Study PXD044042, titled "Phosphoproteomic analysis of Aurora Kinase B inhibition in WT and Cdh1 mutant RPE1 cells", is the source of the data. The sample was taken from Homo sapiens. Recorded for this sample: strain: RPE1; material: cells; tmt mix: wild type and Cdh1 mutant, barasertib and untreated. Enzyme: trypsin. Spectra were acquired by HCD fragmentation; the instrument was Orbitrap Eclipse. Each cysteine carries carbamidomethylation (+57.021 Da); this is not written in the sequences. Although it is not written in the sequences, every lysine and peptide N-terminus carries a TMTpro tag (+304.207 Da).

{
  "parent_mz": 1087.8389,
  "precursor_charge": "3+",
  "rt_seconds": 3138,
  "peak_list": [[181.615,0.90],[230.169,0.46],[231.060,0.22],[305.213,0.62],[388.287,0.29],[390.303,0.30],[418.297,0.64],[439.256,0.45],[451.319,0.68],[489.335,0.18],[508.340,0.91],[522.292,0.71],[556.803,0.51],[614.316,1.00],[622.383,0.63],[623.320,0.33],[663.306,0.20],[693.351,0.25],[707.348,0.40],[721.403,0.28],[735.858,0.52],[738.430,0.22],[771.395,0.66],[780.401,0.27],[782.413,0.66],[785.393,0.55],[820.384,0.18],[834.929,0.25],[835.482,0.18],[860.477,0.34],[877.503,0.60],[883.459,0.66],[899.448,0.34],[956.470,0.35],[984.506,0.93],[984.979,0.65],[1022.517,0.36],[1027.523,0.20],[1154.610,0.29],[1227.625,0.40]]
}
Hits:
- LSSERPS[+79.9663]S[+79.9663]DGEGVVENGITTCNGK (confidence 0.99)
Modifications: phosphorylation on S7 and phosphorylation on S8 | Precursor mass error: +0.9 ppm | Source protein: Actin filament-associated protein 1 (AFAP1, Q8N556) | Location: 276-299 | Species: Homo sapiens
Annotation: 305.213 [cleaved tag], 390.303 [a1], 418.297 [b1], 439.256 [b5^2], 451.319 [y1], 508.340 [y2], 522.292 [b7-H3PO4^2], 622.383 [y3], 663.306 [b9-H3PO4^2], 721.403 [b4], 782.413 [y4], 860.477 [b5-NH3], 877.503 [b5], 883.459 [y5], 984.506 [y6], 1154.610 [y8]